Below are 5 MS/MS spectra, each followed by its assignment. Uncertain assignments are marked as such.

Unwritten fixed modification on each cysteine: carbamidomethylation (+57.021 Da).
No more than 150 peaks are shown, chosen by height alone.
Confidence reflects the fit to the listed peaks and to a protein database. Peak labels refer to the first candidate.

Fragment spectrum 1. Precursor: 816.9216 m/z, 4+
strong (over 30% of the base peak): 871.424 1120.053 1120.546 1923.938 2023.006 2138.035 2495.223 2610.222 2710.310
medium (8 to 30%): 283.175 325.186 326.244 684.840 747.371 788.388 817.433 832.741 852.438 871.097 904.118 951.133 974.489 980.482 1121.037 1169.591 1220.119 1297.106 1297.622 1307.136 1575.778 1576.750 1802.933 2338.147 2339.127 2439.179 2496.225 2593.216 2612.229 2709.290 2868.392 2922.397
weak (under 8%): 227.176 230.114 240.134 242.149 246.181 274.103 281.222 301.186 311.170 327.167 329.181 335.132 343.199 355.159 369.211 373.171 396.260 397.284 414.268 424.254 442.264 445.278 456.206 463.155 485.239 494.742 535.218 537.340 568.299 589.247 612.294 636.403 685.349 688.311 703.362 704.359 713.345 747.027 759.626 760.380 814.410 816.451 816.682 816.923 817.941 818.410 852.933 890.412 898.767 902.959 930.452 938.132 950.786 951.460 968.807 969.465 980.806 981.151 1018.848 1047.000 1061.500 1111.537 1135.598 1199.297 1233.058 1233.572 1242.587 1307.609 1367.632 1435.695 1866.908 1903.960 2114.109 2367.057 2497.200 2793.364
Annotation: 246.181 (y2 +VK) | 445.278 (y4 +QA) | 703.362 (y6 +EE) | 974.489 (y8 +RD) | 1575.778 (y13) | 788.388 (y13^2) | 852.438 (y14^2 +K) | 1866.908 (y15 +Y) | 1923.938 (y16 +G) | 2023.006 (y17 +V) | 2138.035 (y18 +D) | 713.345 (y18^3) | 1120.053 (y19^2 +T) | 747.027 (y19^3) | 2338.147 (y20 +V) | 1169.591 (y20^2) | 2439.179 (y21 +T) | 1220.119 (y21^2) | 832.741 (y22^3 +G) | 871.097 (y23^3 +N[+0.9840]) | 2710.310 (y24 +V) | 904.118 (y24^3) | 2868.392 (y26 +GT) | 980.482 (y27^3 +A) | 326.244 (b3 +VIL) | 397.284 (b4 +A) | 1111.537 (y19-NH3^2) | 2593.216 (y23-H2O) | 1297.106 (y23-H2O^2) | 2793.364 (y25-H2O) | 2922.397 (y27-NH3) | 537.340 (b6-H2O) | 636.403 (b7-H2O) | 816.923 (precursor^4) | 227.176 (IL internal) | 230.114 (AGT internal) | 242.149 (LAG internal) | 274.103 (N[+0.9840]GT internal) | 329.181 (AGTV internal) | 343.199 (LAGT internal) | 373.171 (GTVN[+0.9840] internal) | 852.933 (y14^2 13C) | 1120.546 (y19^2 13C)
Ranked matches:
#1 VILAGTVN[+0.9840]GTVTDVGYKPELFDRDEEQAVK, high
Monoisotopic mass: 3263.6562 Da
Protein: Fatty acid synthase subunit beta (SMACR_00840, A0A8S8ZKQ6)
Measured neutral mass: 3263.657 Da

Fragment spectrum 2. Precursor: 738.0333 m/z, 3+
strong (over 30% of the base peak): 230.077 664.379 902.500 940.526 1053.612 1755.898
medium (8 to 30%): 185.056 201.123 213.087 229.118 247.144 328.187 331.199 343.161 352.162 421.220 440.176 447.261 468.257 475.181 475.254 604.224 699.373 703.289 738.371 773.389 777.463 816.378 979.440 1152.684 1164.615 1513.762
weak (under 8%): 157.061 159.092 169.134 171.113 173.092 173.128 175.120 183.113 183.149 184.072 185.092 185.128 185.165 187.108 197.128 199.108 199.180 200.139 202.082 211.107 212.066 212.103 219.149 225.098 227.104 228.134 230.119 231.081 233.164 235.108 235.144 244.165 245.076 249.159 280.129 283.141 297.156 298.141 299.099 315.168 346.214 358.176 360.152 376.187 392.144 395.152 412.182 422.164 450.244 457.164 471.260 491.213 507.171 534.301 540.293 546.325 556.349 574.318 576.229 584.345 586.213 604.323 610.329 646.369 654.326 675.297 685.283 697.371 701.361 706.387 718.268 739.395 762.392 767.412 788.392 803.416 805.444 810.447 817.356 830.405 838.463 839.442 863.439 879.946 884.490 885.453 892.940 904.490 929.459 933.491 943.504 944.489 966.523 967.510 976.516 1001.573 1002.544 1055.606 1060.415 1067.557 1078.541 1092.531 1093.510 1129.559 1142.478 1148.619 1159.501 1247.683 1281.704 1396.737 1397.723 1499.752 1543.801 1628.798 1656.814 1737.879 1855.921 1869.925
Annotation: 244.165 (y2 +PK) | 331.199 (y3 +S) | 468.257 (y4 +H) | 664.379 (y6 +PV) | 777.463 (y7 +I) | 940.526 (y8 +Y) | 1053.612 (y9 +L) | 1152.684 (y10 +V) | 1281.704 (y11 +E) | 1396.737 (y12 +D) | 1543.801 (y13 +F) | 1755.898 (y15 +PD) | 1869.925 (y16 +N) | 230.077 (b2 +NN[+0.9840]) | 343.161 (b3 +L) | 1060.415 (b9) | 1159.501 (b10 +V) | 450.244 (y4-H2O) | 646.369 (y6-H2O) | 1737.879 (y15-H2O) | 212.066 (b2-H2O) | 440.176 (b4-NH3) | 1142.478 (b10-NH3) | 202.082 (a2) | 315.168 (a3) | 169.134 (PV-CO internal) | 185.092 (SP internal) | 197.128 (PV internal) | 200.139 (LN-CO internal) | 201.123 (N[+0.9840]L-CO internal) | 212.103 (NP internal) | 213.087 (PD internal) | 225.098 (HS internal) | 228.134 (LN internal) | 229.118 (N[+0.9840]L internal) | 245.076 (DE internal) | 392.144 (FDE internal) | 421.220 (PVHS internal) | 475.181 (PDFD internal) | 491.213 (FDEV internal) | 507.171 (DFDE internal) | 604.224 (PDFDE internal) | 703.289 (PDFDEV internal) | 231.081 (b2 13C)
Ranked matches:
#1 NN[+0.9840]LNPDFDEVLYIPVHSPK, moderate
#2 N[+0.9840]NLNPDFDEVLYIPVHSPK, very low
Protein: Tricalbin (SMACR_02980, A0A8S8ZX74)
Measured neutral mass: 2211.078 Da

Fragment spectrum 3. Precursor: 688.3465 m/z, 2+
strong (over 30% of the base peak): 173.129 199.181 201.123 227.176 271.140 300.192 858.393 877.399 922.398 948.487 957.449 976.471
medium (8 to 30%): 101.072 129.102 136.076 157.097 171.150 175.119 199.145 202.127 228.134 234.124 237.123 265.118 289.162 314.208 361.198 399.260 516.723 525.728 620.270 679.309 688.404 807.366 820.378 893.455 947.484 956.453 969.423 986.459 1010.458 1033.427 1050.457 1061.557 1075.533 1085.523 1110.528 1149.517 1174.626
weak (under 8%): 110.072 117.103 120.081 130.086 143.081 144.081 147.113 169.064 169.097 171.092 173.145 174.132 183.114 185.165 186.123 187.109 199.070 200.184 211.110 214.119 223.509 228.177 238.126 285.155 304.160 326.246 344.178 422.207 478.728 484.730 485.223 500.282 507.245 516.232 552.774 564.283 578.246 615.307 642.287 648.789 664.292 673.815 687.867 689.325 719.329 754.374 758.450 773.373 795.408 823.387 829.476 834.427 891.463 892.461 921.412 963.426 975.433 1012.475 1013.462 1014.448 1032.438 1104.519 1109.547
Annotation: 175.119 (y1 +R) | 564.283 (y4 +EM[+15.9949]I) | 679.309 (y5 +D) | 807.366 (y6 +Q) | 922.398 (y7 +N[+0.9840]) | 1050.457 (y8 +Q) | 525.728 (y8^2) | 1149.517 (y9 +V) | 227.176 (b2 +LL) | 326.246 (b3 +V) | 500.282 (y4-CH4SO) | 615.307 (y5-CH4SO) | 858.393 (y7-CH4SO) | 986.459 (y8-CH4SO) | 1032.438 (y8-H2O) | 1033.427 (y8-NH3) | 516.723 (y8-H2O^2) | 1085.523 (y9-CH4SO) | 199.181 (a2) | 101.072 (immonium Q) | 200.184 (a2 13C) | 228.177 (b2 13C)
Ranked matches:
#1 LLVQN[+0.9840]QDEM[+15.9949]IR, very high
Monoisotopic mass: 1374.6813 Da
Protein: ADP/ATP translocase (SMACR_08176, A0A8S8ZKH8)
Measured neutral mass: 1374.678 Da

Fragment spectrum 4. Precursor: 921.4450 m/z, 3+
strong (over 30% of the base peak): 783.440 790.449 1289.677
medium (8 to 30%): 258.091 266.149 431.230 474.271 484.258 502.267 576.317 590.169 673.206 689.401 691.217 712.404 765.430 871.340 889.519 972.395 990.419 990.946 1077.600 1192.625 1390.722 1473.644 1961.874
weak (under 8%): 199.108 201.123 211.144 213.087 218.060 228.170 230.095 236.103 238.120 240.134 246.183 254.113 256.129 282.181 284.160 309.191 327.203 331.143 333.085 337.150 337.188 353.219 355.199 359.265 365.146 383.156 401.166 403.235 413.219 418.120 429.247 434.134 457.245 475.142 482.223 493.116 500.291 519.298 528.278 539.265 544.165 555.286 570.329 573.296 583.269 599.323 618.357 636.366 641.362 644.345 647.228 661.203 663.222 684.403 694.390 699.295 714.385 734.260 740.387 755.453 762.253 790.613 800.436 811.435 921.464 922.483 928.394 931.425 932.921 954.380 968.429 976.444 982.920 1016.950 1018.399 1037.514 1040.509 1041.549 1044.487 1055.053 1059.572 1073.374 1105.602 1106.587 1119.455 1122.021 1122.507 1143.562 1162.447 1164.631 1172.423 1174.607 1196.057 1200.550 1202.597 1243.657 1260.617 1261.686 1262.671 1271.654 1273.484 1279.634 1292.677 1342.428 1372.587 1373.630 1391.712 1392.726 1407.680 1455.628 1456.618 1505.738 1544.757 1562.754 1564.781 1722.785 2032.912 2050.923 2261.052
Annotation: 246.183 (y2 +VK) | 359.265 (y3 +L) | 519.298 (y4 +C) | 576.317 (y5 +G) | 689.401 (y6 +L) | 790.449 (y7 +T) | 889.519 (y8 +V) | 1077.600 (y10 +ST) | 1192.625 (y11 +S[+27.9949]) | 1289.677 (y12 +P) | 1390.722 (y13 +T) | 1505.738 (y14 +D) | 1562.754 (y15 +G) | 1722.785 (y16 +C) | 2050.923 (y19 +APC) | 2261.052 (y21 +PL) | 256.129 (b3 +APS) | 355.199 (b4 +V) | 502.267 (b5 +F) | 599.323 (b6 +P) | 712.404 (b7 +L) | 783.440 (b8 +A) | 1200.550 (b11 +PCC) | 1372.587 (b13 +GD) | 1473.644 (b14 +T) | 228.170 (y2-H2O) | 1174.607 (y11-H2O) | 1271.654 (y12-H2O) | 1544.757 (y15-H2O) | 932.921 (y17-H2O^2) | 1961.874 (y18-H2O) | 2032.912 (y19-H2O) | 1016.950 (y19-H2O^2) | 1122.021 (y21-H2O^2) | 1122.507 (y21-NH3^2) | 1196.057 (y22-NH3^2) | 238.120 (b3-H2O) | 337.188 (b4-H2O) | 484.258 (b5-H2O) | 694.390 (b7-H2O) | 765.430 (b8-H2O) | 1455.628 (b14-H2O) | 327.203 (a4) | 474.271 (a5) | 684.403 (a7) | 199.108 (TP internal) | 201.123 (TV internal) | 211.144 (PL internal) | 213.087 (PS[+27.9949] internal) | 218.060 (CG internal) | 230.095 (PC-CO internal) | 258.091 (PC internal) | 266.149 (PSV-H2O internal) | 282.181 (PLA internal) | 284.160 (PSV internal) | 331.143 (LGC internal) | 333.085 (CGD internal) | 401.166 (TPS[+27.9949]S internal) | 418.120 (PCC internal) | 429.247 (FPLA internal) | 431.230 (PSVF internal) | 434.134 (CGDT internal) | 475.142 (PCCG internal) | 493.116 (CCGD internal) | 528.278 (PSVFP internal) | 539.265 (PLAPC internal) | 590.169 (PCCGD internal) | 641.362 (PSVFPL internal) | 691.217 (PCCGDT internal) | 699.295 (PLAPCC internal)
Ranked matches:
#1 APSVFPLAPCCGDTPS[+27.9949]STVTLGCLVK, moderate
#2 APSVFPLAPCCGDTPSS[+27.9949]TVTLGCLVK, very low
Measured neutral mass: 2761.313 Da

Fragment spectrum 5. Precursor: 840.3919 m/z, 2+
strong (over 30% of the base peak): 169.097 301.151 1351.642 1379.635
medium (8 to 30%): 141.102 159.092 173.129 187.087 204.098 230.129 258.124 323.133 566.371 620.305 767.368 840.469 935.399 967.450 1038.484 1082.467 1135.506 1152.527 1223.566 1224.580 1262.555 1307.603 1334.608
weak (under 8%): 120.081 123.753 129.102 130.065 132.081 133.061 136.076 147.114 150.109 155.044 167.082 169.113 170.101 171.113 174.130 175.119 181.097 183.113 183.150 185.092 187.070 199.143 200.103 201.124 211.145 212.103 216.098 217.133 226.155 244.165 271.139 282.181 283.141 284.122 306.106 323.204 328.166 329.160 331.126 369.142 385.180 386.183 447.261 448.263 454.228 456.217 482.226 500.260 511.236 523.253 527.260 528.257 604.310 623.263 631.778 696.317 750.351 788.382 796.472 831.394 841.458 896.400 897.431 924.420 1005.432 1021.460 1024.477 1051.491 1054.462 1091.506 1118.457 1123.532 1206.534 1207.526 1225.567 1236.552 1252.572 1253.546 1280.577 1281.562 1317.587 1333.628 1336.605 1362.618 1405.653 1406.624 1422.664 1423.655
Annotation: 133.061 (y1 +N) | 204.098 (y2 +A) | 301.151 (y3 +P) | 967.450 (y9) | 1038.484 (y10 +A) | 1152.527 (y11 +N) | 1223.566 (y12 +A) | 1422.664 (y14 +AQ) | 258.124 (b2 +AW) | 329.160 (b3 +A) | 528.257 (b5 +QA) | 935.399 (b9) | 1082.467 (b10 +F) | 1280.577 (b12 +PT) | 1379.635 (b13 +V) | 187.070 (y2-NH3) | 283.141 (y3-H2O) | 284.122 (y3-NH3) | 1021.460 (y10-NH3) | 1135.506 (y11-NH3) | 1206.534 (y12-NH3) | 1334.608 (y13-NH3) | 696.317 (b7-NH3) | 1262.555 (b12-H2O) | 1362.618 (b13-NH3) | 230.129 (a2) | 500.260 (a5) | 1252.572 (a12) | 1351.642 (a13) | 831.394 (precursor-H2O^2) | 141.102 (PA-CO internal) | 169.097 (PA internal) | 173.129 (TV-CO internal) | 183.113 (TV-H2O internal) | 200.103 (AQ internal) | 201.124 (TV internal) | 271.139 (AQA internal) | 385.180 (AQAN internal) | 386.183 (WAQ internal) | 120.081 (immonium F) | 159.092 (immonium W) | 170.101 (PA internal 13C) | 174.130 (TV-CO internal 13C) | 1224.580 (y12 13C) | 1423.655 (y14 13C)
Ranked matches:
#1 AWAQANAAEFPTVPAN, carrying a sodium ion in place of a proton (+21.982 Da) at an undetermined site, high
Protein: sphingolipid C(9)-methyltransferase (SMACR_02133, A0A8S8ZW78)
Measured neutral mass: 1678.769 Da

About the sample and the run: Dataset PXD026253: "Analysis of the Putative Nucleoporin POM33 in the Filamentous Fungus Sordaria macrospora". Taxonomy: Sordaria macrospora. Digestion of the proteins employed trypsin. Instrument | Q Exactive HF. Peaks come from MaxQuant's processed lists, in which most multiply charged fragments are given as 1+.